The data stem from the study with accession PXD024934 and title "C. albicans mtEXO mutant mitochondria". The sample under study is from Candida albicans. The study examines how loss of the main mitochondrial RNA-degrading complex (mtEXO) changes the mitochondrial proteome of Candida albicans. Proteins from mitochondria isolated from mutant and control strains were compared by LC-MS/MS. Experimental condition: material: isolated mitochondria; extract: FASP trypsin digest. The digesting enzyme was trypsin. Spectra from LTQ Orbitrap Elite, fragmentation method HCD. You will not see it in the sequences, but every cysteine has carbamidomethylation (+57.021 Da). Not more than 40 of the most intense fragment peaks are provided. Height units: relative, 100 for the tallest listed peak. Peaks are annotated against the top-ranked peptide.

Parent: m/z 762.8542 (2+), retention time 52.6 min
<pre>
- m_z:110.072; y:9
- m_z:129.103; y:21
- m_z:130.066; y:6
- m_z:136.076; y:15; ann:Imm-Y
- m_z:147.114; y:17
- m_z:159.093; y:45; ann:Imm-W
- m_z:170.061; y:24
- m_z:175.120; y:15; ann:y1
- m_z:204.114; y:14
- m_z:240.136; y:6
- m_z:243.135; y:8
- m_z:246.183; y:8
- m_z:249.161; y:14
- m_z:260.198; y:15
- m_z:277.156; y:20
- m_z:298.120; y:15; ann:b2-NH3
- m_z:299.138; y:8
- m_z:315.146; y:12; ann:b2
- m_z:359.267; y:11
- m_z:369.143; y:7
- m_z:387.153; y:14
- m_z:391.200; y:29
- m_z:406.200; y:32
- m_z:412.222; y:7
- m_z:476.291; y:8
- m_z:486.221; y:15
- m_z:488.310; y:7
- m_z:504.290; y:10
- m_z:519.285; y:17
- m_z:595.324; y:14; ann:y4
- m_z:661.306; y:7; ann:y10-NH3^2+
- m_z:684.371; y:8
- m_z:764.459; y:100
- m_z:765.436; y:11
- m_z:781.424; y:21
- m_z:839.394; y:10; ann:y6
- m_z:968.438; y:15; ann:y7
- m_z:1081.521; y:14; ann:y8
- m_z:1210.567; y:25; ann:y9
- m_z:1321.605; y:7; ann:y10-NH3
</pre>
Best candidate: WQELEEDYKER (very strong, 99%)
Molecular formula: C67H97N17O24
Share of listed intensity explained: 29%
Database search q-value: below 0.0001
Species: Candida albicans
Measured neutral mass: 1523.694 Da